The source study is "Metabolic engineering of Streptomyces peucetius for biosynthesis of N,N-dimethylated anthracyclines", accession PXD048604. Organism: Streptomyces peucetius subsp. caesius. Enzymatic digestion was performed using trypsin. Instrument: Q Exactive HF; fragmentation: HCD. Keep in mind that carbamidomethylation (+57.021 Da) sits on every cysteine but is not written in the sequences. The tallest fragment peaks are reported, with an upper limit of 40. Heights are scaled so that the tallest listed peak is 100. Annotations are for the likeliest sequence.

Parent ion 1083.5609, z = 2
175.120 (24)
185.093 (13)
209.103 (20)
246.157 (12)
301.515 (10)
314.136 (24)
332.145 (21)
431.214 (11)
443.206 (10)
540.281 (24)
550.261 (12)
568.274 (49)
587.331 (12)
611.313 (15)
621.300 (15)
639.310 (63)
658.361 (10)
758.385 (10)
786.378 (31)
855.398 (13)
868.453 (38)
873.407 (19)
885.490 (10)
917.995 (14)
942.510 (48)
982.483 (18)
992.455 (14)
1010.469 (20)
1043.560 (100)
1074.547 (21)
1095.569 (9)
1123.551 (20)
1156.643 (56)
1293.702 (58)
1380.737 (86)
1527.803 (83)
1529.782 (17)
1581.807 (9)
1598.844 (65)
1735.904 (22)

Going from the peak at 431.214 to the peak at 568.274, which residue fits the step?
It works out to 137.060, which fits histidine (H) (residue mass 137.059).

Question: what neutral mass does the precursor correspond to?
The neutral mass is 2165.107 Da, from (m/z − 1.00728) × 2.

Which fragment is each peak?
- 175.120: y1+
- 246.157: y2+
- 587.331: y5+
- 658.361: y6+
- 885.490: y9+
- 942.510: y10+
- 1043.560: y11+
- 1156.643: y12+
- 1293.702: y13+
- 1380.737: y14+
- 1527.803: y15+
- 1598.844: y16+
- 1735.904: y17+
- 868.453: y17++
- 917.995: y18++
- 332.145: b3+
- 431.214: b4+
- 568.274: b5+
- 639.310: b6+
- 786.378: b7+
- 873.407: b8+
- 1010.469: b9+
- 1123.551: b10+
- 1581.807: y16-NH3+
- 185.093: b2-H2O+
- 314.136: b3-H2O+
- 550.261: b5-H2O+
- 621.300: b6-H2O+
- 855.398: b8-H2O+
- 992.455: b9-H2O+
- 540.281: a5+
- 611.313: a6+
- 758.385: a7+
- 1074.547: prec-H2O++
- 209.103: internal-HA
- 443.206: internal-HAFS

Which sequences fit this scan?
TTEVHAFSHITGGGLANNLAR (0.99)

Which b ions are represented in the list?
b3, b4, b5, b6, b7, b8, b9 and b10.